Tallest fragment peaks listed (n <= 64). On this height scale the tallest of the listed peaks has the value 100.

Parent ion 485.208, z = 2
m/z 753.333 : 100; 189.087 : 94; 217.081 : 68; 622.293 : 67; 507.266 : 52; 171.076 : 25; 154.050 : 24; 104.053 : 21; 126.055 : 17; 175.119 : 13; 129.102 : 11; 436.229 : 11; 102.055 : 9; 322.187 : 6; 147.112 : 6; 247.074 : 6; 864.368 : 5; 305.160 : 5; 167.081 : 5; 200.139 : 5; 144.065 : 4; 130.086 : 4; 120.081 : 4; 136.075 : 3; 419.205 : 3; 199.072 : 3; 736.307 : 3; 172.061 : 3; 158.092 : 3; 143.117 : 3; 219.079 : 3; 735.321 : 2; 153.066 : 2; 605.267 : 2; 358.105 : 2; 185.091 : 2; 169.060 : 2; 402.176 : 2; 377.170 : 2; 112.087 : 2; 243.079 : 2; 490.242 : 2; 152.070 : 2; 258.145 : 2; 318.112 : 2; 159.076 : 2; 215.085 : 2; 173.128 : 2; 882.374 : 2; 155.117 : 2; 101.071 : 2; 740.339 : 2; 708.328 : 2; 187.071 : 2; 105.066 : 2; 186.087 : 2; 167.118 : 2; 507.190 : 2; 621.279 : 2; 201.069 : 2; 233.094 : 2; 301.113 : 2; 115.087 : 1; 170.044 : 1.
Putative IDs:
#1 SEMDANFR - 0.99
PTMs: none
Molecular formula: C39H60N12O15S
Theoretical neutral mass: 968.4022 Da
Explained intensity: 77%
Backbone bonds with an ion: 7 of 7
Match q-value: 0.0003
Protein match: Myb-like domain-containing protein (AXG93_1163s1120, A0A176VWE5)
Position in protein: 184-191
Protein's organism: Marchantia polymorpha
Order not shown by the fragments: none
Fragment ions: {"immonium E": 102.055, "immonium M": 104.053, "immonium R-NH3": 112.087, "immonium F": 120.081, "y1-NH3": 158.092, "int(DA-CO)": 159.076, "y1": 175.119, "int(AN)": 186.087, "int(DA)": 187.071, "a2": 189.087, "b2-H2O": 199.072, "b2": 217.081, "int(MD-CO)": 219.079, "int(MD)": 247.074, "int(DAN)": 301.113, "y2-NH3": 305.160, "int(MDA)": 318.112, "y2": 322.187, "y6(2+)": 377.170, "y3-NH3": 419.205, "y3": 436.229, "y4-NH3": 490.242, "y4": 507.266, "y5-NH3": 605.267, "y5": 622.293, "y6-H2O": 735.321, "y6-NH3": 736.307, "y6": 753.333, "y7-H2O": 864.368, "y7": 882.374}

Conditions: This sample is of Marchantia polymorpha origin. The proteins had been digested by trypsin. Instrument: Q Exactive Plus, HCD.